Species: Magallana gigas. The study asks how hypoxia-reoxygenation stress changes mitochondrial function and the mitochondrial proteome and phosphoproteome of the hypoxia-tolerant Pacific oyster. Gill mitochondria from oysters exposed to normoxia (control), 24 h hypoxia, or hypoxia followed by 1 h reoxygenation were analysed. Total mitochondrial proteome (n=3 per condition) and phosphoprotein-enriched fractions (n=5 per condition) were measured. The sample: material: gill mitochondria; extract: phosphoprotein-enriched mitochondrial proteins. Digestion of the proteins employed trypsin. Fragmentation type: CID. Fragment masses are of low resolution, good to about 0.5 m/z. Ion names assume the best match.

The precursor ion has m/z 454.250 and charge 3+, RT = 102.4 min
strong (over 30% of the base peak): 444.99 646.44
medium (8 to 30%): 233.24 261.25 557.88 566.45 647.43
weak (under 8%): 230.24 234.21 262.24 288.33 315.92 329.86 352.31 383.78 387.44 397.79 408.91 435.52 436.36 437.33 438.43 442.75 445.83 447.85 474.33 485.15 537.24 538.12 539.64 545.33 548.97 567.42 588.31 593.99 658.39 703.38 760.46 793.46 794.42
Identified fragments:
288.33  y2 +LR
474.33  y3 +W
588.31  y4 +N
703.38  y5 +D
352.31  y5++
408.91  y6++ +L
566.45  y9++ +PAF
230.24  b2 +TK
545.33  b5 +PAF
658.39  b6 +L
329.86  b6++
387.44  b7++ +D
593.99  b10++ +NWL
Rank 1: TKPAFLDNWLR
Confidence: confident, 99%
Other candidates: none found
Calculated mass: 1359.7299 Da
Explained intensity: 19%
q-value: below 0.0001
Observed mass: 1359.728 Da
Order not fixed by the main ion series: T1-K2, P3-F5